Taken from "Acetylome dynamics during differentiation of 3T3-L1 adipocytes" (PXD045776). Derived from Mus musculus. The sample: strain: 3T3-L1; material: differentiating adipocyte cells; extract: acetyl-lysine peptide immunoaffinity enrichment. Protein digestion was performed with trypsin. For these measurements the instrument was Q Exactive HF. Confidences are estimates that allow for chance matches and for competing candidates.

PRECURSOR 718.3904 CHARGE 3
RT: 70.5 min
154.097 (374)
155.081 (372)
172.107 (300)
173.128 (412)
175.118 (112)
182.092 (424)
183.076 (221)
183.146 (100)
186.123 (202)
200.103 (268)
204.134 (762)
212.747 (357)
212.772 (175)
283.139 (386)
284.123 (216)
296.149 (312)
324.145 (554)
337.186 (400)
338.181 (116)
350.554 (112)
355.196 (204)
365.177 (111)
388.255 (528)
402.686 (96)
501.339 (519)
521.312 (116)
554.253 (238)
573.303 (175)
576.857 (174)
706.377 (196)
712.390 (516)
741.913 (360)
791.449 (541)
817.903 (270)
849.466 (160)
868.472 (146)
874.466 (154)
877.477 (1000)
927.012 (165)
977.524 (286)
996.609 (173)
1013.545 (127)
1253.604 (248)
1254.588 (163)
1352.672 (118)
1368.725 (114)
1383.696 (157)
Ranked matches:
1) QATVGDVNTDRPGLLDLK(prop)GK, probability 0.90
Mods: propionylation on K18
Elemental formula: C92H157N27O32
Monoisotopic mass: 2152.1488 Da
Mass error: +0.3 ppm
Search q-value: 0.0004
Source protein: Acyl-CoA-binding protein (Dbi, P31786)
Position in protein: 34-53
Species: Mus musculus
Neutral mass: 2152.149 Da
Residues the ladder does not order: Q1-A2, G5-D6, N8-D10, P12-D16, G19-K20
Peaks accounted for:
y16++	877.477
y2	204.134
y14++	791.449
y3	388.255
y4	501.339
prec-H2O+++	712.390
b2-H2O	182.092
b3-H2O	283.139
int. PG	155.081
y13++	741.913
a2	172.107
y18++	977.524
b16-H2O++	817.903
b2	200.103
b6-H2O	554.253
b2-NH3	183.076
b3-NH3	284.123
y2-H2O	186.123
y10++	576.857
y9	996.609
y17++	927.012
y16-H2O++	868.472